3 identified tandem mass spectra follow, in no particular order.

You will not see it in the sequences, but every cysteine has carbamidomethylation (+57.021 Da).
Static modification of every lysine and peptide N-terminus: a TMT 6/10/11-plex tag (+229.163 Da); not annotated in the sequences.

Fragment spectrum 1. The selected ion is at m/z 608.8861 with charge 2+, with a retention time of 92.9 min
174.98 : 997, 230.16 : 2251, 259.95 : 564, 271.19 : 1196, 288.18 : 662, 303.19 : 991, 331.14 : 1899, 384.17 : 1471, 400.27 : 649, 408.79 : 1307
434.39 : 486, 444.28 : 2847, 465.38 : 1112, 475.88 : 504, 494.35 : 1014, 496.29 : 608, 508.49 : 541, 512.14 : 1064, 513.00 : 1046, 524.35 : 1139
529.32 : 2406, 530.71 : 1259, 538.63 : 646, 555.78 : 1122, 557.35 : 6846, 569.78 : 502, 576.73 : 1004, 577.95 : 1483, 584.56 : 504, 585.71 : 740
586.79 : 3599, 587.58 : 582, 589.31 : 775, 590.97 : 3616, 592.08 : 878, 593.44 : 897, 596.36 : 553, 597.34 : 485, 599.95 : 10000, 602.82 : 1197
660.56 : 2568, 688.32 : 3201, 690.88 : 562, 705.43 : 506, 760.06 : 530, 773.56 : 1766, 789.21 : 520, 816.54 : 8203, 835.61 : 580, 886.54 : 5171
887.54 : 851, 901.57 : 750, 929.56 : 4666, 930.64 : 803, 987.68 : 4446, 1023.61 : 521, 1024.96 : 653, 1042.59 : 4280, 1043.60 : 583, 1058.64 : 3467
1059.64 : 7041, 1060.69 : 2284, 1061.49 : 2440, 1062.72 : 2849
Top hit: TLIMQLLR
Reliability: secure, 99%
Bond coverage: 7 of 7
Fragment matches:
m/z 174.98: y1 +R
m/z 288.18: y2 +L
m/z 529.32: y4 +QL
m/z 773.56: y6 +IM
m/z 886.54: y7 +L
m/z 331.14: b1 +T
m/z 444.28: b2 +L
m/z 557.35: b3 +I
m/z 688.32: b4 +M
m/z 816.54: b5 +Q
m/z 929.56: b6 +L
m/z 1042.59: b7 +L
m/z 271.19: y2-NH3
m/z 384.17: y3-NH3
m/z 303.19: a1
m/z 901.57: a6
m/z 599.95: prec-H2O++
m/z 887.54: y7 isotope
m/z 930.64: b6 isotope
m/z 1043.60: b7 isotope

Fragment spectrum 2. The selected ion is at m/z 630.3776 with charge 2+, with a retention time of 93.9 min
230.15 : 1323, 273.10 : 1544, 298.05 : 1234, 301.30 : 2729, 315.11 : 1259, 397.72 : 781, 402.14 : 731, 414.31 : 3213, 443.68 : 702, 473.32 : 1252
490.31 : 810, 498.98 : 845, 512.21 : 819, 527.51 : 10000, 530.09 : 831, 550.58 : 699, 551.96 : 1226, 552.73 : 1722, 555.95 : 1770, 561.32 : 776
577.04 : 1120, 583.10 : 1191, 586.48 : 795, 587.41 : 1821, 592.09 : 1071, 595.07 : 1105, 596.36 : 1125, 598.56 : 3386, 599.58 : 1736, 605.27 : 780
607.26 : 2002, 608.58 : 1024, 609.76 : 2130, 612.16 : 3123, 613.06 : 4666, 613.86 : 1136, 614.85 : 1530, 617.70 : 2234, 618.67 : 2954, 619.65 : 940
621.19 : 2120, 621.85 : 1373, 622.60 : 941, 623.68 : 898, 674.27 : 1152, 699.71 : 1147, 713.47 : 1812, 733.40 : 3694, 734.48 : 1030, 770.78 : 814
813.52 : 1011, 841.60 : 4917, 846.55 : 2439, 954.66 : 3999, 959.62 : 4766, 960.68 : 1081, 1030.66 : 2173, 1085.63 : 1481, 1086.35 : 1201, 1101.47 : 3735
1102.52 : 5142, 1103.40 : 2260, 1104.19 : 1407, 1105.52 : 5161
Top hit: ALIWQLMR
Reliability: secure, 99%
Bond coverage: 7 of 7
Source protein: Plastin-2 (LCP1, P13796)
Protein positions: 493-500
Protein's organism: Homo sapiens
Fragment matches:
m/z 733.40: y5
m/z 846.55: y6 +I
m/z 959.62: y7 +L
m/z 301.30: b1 +A
m/z 414.31: b2 +L
m/z 527.51: b3 +I
m/z 713.47: b4 +W
m/z 841.60: b5 +Q
m/z 954.66: b6 +L
m/z 1085.63: b7 +M
m/z 402.14: y3-NH3
m/z 734.48: y5 isotope
m/z 960.68: y7 isotope

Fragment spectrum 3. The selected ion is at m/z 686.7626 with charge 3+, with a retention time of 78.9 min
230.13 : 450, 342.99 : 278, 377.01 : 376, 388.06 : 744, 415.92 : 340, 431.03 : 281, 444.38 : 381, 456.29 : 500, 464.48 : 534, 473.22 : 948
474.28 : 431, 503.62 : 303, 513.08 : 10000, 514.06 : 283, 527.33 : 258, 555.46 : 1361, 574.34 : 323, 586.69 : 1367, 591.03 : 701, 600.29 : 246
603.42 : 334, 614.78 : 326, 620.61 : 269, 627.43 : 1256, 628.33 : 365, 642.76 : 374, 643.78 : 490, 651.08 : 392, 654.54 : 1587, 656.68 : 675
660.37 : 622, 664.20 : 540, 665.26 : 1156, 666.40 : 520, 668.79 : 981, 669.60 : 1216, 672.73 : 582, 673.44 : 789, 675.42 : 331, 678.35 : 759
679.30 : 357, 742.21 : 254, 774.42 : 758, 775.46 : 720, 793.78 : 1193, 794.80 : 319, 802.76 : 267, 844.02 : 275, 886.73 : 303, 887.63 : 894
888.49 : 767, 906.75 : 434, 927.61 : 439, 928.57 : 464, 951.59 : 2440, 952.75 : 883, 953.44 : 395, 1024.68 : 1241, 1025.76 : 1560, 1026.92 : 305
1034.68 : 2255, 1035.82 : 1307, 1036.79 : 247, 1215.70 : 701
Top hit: GGPSVFLFPPKPK
Reliability: probable, 90%
Next best: GGPSVFIFPPKPK - outside chance, 10%
Bond coverage: 7 of 12
Fragment matches for the leading candidate:
m/z 473.22: y2 +PK
m/z 927.61: y4 +PK
m/z 1024.68: y5 +P
m/z 513.08: y5++
m/z 586.69: y6++ +F
m/z 886.73: y12++
m/z 627.43: b5
m/z 774.42: b6 +F
m/z 887.63: b7 +L
m/z 444.38: b7++
m/z 1034.68: b8 +F
m/z 793.78: b11++ +PPK
m/z 456.29: y2-NH3
m/z 628.33: b5 isotope
m/z 1035.82: b8 isotope

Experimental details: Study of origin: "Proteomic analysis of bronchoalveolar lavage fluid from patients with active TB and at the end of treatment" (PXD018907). The biological material was derived from Homo sapiens. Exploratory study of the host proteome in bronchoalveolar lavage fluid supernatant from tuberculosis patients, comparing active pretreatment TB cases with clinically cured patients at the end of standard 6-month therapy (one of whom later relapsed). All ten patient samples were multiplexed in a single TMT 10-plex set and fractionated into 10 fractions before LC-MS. Recorded for this sample: material: bronchoalveolar lavage fluid supernatant; mixed groups: active TB pretreatment and end of treatment in one TMT set; extract: albumin and IgG depleted, C18 StageTip fractionated peptides; fraction: fraction 10. The protein sample was treated with trypsin for digestion. Setup: Orbitrap Fusion Lumos, CID. Fragment m/z values are accurate only to about 0.5.